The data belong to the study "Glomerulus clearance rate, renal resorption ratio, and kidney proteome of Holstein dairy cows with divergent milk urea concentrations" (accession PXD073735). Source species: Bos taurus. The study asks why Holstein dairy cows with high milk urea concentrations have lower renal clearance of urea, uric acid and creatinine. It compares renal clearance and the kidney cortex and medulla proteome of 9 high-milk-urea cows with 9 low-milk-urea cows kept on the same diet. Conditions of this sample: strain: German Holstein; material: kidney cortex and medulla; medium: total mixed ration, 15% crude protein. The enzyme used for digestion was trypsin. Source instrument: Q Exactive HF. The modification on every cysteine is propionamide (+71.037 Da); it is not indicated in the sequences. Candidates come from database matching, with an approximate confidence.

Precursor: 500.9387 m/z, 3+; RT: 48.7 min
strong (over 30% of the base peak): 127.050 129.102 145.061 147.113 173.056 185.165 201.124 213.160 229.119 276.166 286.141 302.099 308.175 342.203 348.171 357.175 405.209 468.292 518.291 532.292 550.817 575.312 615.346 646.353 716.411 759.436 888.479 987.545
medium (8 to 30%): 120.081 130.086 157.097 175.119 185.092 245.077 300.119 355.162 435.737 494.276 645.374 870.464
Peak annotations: 147.113 is y1 +K | 575.312 is y5 | 646.353 is y6 +A | 759.436 is y7 +L | 888.479 is y8 +E | 987.545 is y9 +V | 494.276 is y9^2+ | 550.817 is y10^2+ +L | 173.056 is b2 +GD | 302.099 is b3 +E | 129.102 is y1-H2O | 130.086 is y1-NH3 | 870.464 is y8-H2O | 435.737 is y8-H2O^2+ | 145.061 is a2 | 342.203 is int EVL
Rank 1: GDEVLVELAENGKK - fairly high, 90%
Elemental formula: C64H109N17O24 | Calculated mass: 1499.7831 Da | Mass error: +7.4 ppm | Explained intensity: 40% | From protein: Myosin-10 (MYH10, Q27991) | Order not fixed by the main ion series: G1-D2, E10-K13
Further peaks fit a co-eluting peptide: ADVALPM(ox)LR (2+, m/z 501.27): 175.119 is y1 | 286.141 is b3 | 357.175 is b4 | 532.292 is y4 | 645.374 is y5 | 716.411 is y6